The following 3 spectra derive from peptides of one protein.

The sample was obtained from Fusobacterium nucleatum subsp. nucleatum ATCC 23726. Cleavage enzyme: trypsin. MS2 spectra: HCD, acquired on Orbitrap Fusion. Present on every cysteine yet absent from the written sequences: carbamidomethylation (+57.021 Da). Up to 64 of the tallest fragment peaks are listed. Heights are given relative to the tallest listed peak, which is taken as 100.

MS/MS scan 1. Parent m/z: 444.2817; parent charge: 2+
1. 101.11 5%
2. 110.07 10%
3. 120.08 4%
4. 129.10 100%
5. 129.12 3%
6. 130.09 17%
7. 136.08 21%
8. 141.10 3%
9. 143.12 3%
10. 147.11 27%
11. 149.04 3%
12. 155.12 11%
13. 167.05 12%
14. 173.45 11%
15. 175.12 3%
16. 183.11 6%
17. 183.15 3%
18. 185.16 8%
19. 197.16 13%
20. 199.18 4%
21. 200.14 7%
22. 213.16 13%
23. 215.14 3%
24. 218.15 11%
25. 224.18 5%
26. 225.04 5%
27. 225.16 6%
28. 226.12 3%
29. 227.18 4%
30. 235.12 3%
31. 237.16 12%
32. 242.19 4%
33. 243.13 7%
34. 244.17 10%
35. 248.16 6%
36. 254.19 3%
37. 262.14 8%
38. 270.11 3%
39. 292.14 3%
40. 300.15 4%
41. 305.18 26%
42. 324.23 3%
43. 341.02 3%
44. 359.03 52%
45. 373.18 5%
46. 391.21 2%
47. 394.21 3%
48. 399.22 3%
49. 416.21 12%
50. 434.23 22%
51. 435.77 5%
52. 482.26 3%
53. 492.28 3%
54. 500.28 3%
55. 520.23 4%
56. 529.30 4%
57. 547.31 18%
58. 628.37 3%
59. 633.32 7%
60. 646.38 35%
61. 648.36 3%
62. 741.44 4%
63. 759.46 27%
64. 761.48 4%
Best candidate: KLVIEGTK [0.99]
Fragment matches:
ion	m/z
a1	101.11
y1-H2O	129.10
y1-NH3	130.09
y1	147.11
b2-H2O	224.18
b2-NH3	225.16
b2	242.19
y2	248.16
y3	305.18
y4-H2O	416.21
y4	434.23
precursor-NH3²⁺	435.77
y5-H2O	529.30
y5	547.31
y6-H2O	628.37
y6	646.38
y7	759.46

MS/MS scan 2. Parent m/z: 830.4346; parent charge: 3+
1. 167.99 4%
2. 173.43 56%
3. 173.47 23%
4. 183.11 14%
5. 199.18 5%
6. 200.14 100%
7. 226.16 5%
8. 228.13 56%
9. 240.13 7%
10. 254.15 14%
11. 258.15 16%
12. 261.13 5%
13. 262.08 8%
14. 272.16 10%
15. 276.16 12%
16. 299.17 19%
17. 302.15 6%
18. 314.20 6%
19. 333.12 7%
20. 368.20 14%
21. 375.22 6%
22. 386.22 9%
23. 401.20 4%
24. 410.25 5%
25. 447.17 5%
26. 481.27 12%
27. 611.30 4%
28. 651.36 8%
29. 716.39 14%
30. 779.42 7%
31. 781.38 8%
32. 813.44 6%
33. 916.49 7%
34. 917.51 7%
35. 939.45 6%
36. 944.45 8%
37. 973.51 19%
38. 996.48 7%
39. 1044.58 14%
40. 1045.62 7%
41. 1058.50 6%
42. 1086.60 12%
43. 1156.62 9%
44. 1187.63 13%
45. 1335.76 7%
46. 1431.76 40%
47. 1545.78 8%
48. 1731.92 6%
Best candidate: NIASLIM(+15.99)NANPFTLGHQYLVEK [0.99]
Fragment matches:
ion	m/z
a2	200.14
b2	228.13
y2-H2O	258.15
internal IM(+15.99)	261.13
internal M(+15.99)N	262.08
y2	276.16
b3	299.17
internal SLI	314.20
internal M(+15.99)NA	333.12
b4-H2O	368.20
y3	375.22
b5-H2O	481.27
y5	651.36
y12²⁺	716.39
y6	779.42
y7	916.49
y16²⁺	939.45
y8	973.51
y9	1086.60
y10	1187.63
y12	1431.76
y13	1545.78

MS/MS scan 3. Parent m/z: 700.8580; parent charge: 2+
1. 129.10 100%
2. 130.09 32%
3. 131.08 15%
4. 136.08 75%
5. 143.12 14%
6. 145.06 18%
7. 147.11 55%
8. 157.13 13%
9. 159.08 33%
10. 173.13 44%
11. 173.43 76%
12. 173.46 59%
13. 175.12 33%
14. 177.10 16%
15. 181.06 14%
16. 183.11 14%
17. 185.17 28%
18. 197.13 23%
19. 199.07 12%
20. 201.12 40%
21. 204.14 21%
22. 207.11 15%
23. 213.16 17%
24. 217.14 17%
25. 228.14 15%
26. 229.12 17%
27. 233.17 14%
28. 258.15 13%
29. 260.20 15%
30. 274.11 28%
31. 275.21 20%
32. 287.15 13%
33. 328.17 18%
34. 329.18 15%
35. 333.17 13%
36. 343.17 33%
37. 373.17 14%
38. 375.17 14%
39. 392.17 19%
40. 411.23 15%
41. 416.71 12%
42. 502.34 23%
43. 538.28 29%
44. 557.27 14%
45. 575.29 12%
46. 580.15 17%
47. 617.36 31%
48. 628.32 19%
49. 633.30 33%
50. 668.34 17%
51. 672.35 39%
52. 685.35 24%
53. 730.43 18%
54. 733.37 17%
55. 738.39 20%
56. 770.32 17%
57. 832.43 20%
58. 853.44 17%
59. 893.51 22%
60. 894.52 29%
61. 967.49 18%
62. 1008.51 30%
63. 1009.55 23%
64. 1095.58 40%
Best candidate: TGFSDYLDNLKK [0.99]
Fragment matches:
ion	m/z
y1-H2O	129.10
y1-NH3	130.09
a2	131.08
Imm-Y	136.08
y1	147.11
b2	159.08
y2	275.21
b4-H2O	375.17
y4	502.34
y5	617.36
y6	730.43
y7	893.51
y9	1095.58

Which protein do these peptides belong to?
[Citrate [pro-3S]-lyase] ligase (citC, D5R9X8).

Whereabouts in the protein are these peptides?
TGFSDYLDNLKK (125-136), NIASLIMNANPFTLGHQYLVEK (143-164), KLVIEGTK (191-198).

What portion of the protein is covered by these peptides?
That is 42 of 345 residues, so 12%.